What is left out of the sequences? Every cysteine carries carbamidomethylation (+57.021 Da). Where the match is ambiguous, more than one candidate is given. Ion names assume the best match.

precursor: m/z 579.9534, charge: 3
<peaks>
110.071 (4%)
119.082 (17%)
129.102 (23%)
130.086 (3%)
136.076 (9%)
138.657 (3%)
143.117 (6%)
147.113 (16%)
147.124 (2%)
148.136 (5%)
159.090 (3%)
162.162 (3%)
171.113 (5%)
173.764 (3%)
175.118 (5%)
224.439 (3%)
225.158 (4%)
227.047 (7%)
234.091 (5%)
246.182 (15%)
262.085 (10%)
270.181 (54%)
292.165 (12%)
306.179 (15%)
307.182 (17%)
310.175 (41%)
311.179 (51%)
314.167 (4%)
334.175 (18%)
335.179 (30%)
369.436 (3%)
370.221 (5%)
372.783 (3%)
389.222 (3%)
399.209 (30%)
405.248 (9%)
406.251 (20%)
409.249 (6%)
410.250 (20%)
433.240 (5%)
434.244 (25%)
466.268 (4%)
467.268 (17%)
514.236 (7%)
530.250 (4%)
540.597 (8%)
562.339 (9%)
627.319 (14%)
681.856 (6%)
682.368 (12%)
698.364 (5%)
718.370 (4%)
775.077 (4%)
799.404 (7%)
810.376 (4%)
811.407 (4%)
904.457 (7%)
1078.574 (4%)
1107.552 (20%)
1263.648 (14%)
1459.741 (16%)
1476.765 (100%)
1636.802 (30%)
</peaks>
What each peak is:
* 110.071 = imm(H)
* 175.118 = y1
* 234.091 = a2
* 262.085 = b2
* 314.167 = y5 2+
* 370.221 = int NVR
* 399.209 = y3
* 467.268 = int NVRP
* 514.236 = y4
* 530.250 = int CNVR
* 627.319 = y5
* 799.404 = y7
* 1107.552 = y10
* 1263.648 = y11
* 1459.741 = y13-NH3
* 1476.765 = y13
* 1636.802 = y14
Proposed sequence: TCNVRPPNTALDHSR
Certainty: very strong
Formula: C70H116N26O24S; Theoretical neutral mass: 1736.8376 Da; Intensity explained: 35%; Backbone bonds with an ion: 9 of 14; Neutral mass: 1736.838 Da

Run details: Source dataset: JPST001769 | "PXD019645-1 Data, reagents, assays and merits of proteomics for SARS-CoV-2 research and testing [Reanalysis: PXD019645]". Digest: trypsin. For these measurements the instrument was Orbitrap Fusion Lumos.